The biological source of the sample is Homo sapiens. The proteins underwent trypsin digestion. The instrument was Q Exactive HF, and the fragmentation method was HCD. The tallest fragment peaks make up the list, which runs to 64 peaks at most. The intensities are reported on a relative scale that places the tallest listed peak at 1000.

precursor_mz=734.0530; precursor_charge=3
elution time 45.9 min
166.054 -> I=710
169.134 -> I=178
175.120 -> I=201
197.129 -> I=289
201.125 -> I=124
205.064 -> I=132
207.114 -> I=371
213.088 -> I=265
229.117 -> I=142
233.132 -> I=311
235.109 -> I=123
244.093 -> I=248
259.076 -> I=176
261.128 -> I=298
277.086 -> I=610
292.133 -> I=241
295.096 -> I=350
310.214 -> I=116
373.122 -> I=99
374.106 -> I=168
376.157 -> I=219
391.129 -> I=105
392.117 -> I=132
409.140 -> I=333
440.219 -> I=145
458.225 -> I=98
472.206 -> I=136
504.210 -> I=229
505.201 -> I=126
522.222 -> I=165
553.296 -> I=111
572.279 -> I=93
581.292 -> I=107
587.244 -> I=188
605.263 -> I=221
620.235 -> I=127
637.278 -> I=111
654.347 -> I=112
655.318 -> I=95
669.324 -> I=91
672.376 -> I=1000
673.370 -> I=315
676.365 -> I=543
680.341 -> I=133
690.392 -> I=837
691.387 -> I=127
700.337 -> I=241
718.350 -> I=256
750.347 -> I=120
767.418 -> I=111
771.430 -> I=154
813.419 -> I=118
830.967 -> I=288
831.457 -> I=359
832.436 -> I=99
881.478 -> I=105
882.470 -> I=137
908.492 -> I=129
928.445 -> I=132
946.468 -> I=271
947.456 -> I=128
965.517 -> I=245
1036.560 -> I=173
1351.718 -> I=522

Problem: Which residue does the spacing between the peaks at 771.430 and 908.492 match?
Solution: The difference is 137.062, which corresponds to histidine (H), residue mass 137.059.

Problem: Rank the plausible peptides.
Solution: SFGM[+15.9949]TPVLPAFAGHVPEAVTR
Estimated probability: 99%

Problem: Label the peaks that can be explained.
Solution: y1 at 175.120; a2 at 207.114; b2 at 235.109; b3 at 292.133; int(PVL) at 310.214; b6 at 637.278; y6-H2O at 654.347; y6 at 672.376; y13++ at 676.365; y7 at 771.430; b16++ at 813.419; y16++ at 830.967; y17++ at 881.478; y8 at 908.492; b9-H2O at 928.445; b9 at 946.468; y9 at 965.517; y10 at 1036.560; y13 at 1351.718
Likely also present: M[+15.9949]LDQTLLDLNEM[+15.9949], charge 2, m/z 734.35; its peaks: y1 at 166.054; b2 at 261.128; y2 at 295.096; b3 at 376.157; y3 at 409.140; y4 at 522.222; b5 at 605.263; b6 at 718.350